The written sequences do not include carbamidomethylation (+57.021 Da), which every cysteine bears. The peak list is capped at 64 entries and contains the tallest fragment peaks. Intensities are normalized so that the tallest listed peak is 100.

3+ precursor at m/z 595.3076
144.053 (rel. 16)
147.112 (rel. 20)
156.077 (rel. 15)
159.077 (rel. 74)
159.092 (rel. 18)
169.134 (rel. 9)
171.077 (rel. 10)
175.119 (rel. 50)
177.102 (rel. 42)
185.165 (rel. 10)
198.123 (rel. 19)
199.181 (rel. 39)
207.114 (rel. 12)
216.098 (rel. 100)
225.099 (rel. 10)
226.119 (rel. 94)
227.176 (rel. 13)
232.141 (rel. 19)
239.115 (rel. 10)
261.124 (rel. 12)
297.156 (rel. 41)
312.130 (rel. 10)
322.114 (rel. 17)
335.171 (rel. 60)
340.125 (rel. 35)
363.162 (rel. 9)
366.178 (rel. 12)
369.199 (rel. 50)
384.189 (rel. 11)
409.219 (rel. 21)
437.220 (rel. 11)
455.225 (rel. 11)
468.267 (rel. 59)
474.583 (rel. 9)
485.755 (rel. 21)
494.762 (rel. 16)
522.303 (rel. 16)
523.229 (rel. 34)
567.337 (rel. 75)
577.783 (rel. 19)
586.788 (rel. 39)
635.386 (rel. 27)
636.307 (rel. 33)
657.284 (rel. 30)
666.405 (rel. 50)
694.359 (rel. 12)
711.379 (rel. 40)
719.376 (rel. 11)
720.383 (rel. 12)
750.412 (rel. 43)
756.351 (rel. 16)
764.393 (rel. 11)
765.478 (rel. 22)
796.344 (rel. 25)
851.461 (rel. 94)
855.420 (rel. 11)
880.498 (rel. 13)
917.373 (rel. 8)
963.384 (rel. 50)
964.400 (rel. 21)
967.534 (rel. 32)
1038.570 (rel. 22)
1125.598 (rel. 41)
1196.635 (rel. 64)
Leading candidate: SAGFPQASASDVVVVHGR
Estimated confidence: very high
Theoretical neutral mass: 1782.9013 Da
Mass error: -0.2 ppm
Intensity explained: 42%
Backbone bonds with an ion: 15 of 17
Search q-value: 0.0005
Neutral mass: 1782.901 Da
Stretches of unproven order: S1-A2, P5-Q6
Identified fragments:
175.119  y1 +R
232.141  y2 +G
369.199  y3 +H
468.267  y4 +V
567.337  y5 +V
666.405  y6 +V
765.478  y7 +V
880.498  y8 +D
967.534  y9 +S
1038.570  y10 +A
1125.598  y11 +S
1196.635  y12 +A
711.379  y14 2+ +PQ
159.077  b2 +SA
216.098  b3 +G
297.156  int PQA
384.189  int PQAS
455.225  int PQASA

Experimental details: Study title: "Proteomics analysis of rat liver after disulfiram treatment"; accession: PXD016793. Species: Rattus norvegicus. Sample conditions: strain: Sprague-Dawley; material: liver; treatment: disulfiram; dose: 100 mg/kg body weight; medium: standard diet; time: 12 weeks. Protease used: trypsin. The fragmentation method was HCD, and the measurements were made on Q Exactive.